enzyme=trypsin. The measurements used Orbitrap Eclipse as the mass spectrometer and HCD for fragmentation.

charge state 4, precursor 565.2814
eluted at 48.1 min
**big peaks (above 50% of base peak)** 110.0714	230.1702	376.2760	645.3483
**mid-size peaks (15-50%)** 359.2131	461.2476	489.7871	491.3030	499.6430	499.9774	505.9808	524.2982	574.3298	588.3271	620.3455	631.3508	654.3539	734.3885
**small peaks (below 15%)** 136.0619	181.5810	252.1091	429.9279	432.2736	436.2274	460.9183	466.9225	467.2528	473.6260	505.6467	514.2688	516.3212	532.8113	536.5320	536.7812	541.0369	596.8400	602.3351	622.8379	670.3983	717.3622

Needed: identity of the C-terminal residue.
K = lysine.

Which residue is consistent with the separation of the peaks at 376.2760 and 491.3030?
Difference 115.0270, in line with aspartate (D) (residue mass 115.0269).

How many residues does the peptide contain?
Residues: 12.

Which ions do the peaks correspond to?
376.2760: y1
491.3030: y2
620.3455: y3
734.3885: y4
436.2274: y5 2+
359.2131: b1
432.2736: b3 2+
489.7871: b4 2+
602.3351: y3-H2O
717.3622: y4-NH3
524.2982: b5-H3PO4 2+
588.3271: b6-H3PO4 2+
645.3483: b7-H3PO4 2+
252.1091: internal NH
110.0714: imm. H
230.1702: tag ion

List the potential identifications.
{"[TMT6plex]-EFK[TMT6plex]DS[Phospho]QNHNEDK[TMT6plex]": "99%"}

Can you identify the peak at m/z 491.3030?
m/z: 491.3030 | Ion: y2 | Description: the last 2 residues (DK), charge 1+

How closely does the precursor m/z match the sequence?
The mass error is -0.9 ppm, as the calculated m/z is 565.2819.

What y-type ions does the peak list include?
y1, y2, y3, y4 and y5.